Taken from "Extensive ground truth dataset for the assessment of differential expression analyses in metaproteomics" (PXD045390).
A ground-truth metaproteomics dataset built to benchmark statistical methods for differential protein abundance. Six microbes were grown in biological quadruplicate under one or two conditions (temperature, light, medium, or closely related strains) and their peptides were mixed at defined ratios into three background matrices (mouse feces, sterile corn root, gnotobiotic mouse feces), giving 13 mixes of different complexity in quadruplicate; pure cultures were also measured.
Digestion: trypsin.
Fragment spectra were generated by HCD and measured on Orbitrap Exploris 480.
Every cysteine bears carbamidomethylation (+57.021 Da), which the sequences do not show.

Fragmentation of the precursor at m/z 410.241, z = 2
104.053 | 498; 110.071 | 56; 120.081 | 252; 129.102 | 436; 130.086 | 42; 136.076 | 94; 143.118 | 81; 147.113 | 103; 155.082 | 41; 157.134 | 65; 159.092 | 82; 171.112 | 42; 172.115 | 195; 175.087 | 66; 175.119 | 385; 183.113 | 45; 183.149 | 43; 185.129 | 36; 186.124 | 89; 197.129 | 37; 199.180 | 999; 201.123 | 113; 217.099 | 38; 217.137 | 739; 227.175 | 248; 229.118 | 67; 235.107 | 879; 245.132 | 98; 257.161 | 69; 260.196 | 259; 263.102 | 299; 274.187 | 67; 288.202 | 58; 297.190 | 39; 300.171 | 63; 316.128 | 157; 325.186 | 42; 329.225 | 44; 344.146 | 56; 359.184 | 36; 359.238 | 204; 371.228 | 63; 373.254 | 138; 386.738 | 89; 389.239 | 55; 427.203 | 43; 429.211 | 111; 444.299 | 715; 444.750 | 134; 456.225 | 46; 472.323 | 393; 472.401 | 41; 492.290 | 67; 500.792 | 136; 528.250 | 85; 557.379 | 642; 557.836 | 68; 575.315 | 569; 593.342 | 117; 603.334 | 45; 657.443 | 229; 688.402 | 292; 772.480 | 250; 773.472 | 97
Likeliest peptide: DFIAVVR
How sure: 98%
Monoisotopic mass: 818.4650 Da | Share of listed intensity explained: 30% | Cleavages seen: 5 of 6 | Stretches of unproven order: D1-F2
Fragment matches:
104.053 | 498 unknown; 110.071 | 56 unknown; 120.081 | 252 imm F; 129.102 | 436 unknown; 130.086 | 42 unknown; 136.076 | 94 unknown; 143.118 | 81 unknown; 147.113 | 103 unknown; 155.082 | 41 unknown; 157.134 | 65 unknown; 159.092 | 82 unknown; 171.112 | 42 unknown; 172.115 | 195 unknown; 175.087 | 66 unknown; 175.119 | 385 y1; 183.113 | 45 unknown; 183.149 | 43 unknown; 185.129 | 36 unknown; 186.124 | 89 unknown; 197.129 | 37 unknown; 199.180 | 999 unknown; 201.123 | 113 unknown; 217.099 | 38 unknown; 217.137 | 739 unknown; 227.175 | 248 unknown; 229.118 | 67 unknown; 235.107 | 879 a2; 245.132 | 98 unknown; 257.161 | 69 y2-NH3; 260.196 | 259 unknown; 263.102 | 299 b2; 274.187 | 67 y2; 288.202 | 58 unknown; 297.190 | 39 unknown; 300.171 | 63 unknown; 316.128 | 157 unknown; 325.186 | 42 unknown; 329.225 | 44 unknown; 344.146 | 56 unknown; 359.184 | 36 unknown; 359.238 | 204 unknown; 371.228 | 63 unknown; 373.254 | 138 y3; 386.738 | 89 unknown; 389.239 | 55 unknown; 427.203 | 43 unknown; 429.211 | 111 b4-H2O; 444.299 | 715 y4; 444.750 | 134 unknown; 456.225 | 46 unknown; 472.323 | 393 unknown; 472.401 | 41 unknown; 492.290 | 67 unknown; 500.792 | 136 unknown; 528.250 | 85 unknown; 557.379 | 642 y5; 557.836 | 68 unknown; 575.315 | 569 unknown; 593.342 | 117 unknown; 603.334 | 45 unknown; 657.443 | 229 unknown; 688.402 | 292 unknown; 772.480 | 250 unknown; 773.472 | 97 unknown